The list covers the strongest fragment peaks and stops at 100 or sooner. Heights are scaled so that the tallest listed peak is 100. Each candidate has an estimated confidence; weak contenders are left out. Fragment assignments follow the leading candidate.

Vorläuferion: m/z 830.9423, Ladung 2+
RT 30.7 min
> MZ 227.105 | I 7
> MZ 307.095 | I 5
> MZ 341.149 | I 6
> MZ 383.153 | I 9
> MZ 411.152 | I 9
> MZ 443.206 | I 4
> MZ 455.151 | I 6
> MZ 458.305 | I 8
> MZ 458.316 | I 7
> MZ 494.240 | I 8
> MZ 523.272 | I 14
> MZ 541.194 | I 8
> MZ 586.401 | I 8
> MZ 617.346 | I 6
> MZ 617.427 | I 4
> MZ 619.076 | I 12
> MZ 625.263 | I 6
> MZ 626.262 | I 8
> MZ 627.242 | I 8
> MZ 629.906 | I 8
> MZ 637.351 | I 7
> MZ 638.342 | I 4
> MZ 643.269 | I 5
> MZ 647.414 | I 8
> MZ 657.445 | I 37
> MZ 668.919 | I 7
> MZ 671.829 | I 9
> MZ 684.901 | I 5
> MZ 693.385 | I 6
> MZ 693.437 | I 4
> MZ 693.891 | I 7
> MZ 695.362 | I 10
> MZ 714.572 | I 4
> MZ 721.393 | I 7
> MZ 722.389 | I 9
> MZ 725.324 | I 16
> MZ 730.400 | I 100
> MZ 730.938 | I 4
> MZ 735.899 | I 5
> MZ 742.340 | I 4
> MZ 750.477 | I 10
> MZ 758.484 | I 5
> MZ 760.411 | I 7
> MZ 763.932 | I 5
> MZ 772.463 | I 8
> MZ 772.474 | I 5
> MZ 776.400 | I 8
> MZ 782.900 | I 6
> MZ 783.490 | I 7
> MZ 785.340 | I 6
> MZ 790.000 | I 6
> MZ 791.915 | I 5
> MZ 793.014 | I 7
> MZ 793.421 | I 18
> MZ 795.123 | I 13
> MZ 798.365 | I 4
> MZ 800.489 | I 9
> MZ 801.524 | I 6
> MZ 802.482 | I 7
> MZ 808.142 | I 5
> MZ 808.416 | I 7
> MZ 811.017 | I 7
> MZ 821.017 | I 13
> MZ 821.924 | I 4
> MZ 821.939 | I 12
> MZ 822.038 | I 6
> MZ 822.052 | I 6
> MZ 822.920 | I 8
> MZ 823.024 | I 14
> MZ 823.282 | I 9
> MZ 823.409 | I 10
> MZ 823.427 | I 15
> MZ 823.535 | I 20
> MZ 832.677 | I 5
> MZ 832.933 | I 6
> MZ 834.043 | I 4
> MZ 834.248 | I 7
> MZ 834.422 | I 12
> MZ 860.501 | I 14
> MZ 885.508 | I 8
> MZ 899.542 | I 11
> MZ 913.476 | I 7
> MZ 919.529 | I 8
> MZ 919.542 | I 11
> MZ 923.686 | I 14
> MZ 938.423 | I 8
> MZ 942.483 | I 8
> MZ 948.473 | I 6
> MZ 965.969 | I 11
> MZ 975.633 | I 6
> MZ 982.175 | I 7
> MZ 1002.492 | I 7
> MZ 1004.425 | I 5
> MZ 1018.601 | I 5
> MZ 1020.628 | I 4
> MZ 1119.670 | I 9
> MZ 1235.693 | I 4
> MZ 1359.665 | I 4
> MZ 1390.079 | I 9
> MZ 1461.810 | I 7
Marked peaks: [(458.305, "y4"), (586.401, "y5"), (657.445, "y6"), (772.463, "y7"), (919.542, "y8"), (1018.601, "y9"), (1119.670, "y10"), (617.346, "y11^2+"), (730.400, "y13^2+"), (643.269, "b6"), (742.340, "b7"), (1004.425, "b9"), (1359.665, "b12"), (793.421, "b14^2+"), (721.393, "y13-H2O^2+"), (411.152, "b4-NH3"), (625.263, "b6-H2O"), (725.324, "b7-NH3"), (671.829, "b12-NH3^2+"), (821.924, "precursor-H2O^2+")]
Assignment: SNPENTVFDAKRLIG [almost certain]
Mods: none; Theoretical neutral mass: 1659.8580 Da; Mass error: +7.2 ppm; Bond coverage: 11 of 14; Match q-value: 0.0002; Protein match: Endoplasmic reticulum chaperone BiP (Hspa5, P20029); Organism: Mus musculus; Stretches of unproven order: S1-N2, P3-E4

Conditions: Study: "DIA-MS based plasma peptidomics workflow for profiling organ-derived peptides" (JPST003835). Sample species: Mus musculus. Conditions of this sample: material: liver; extract: endogenous peptide extract. Sample preparation did not include digestion with a protease. The instrument was timsTOF HT.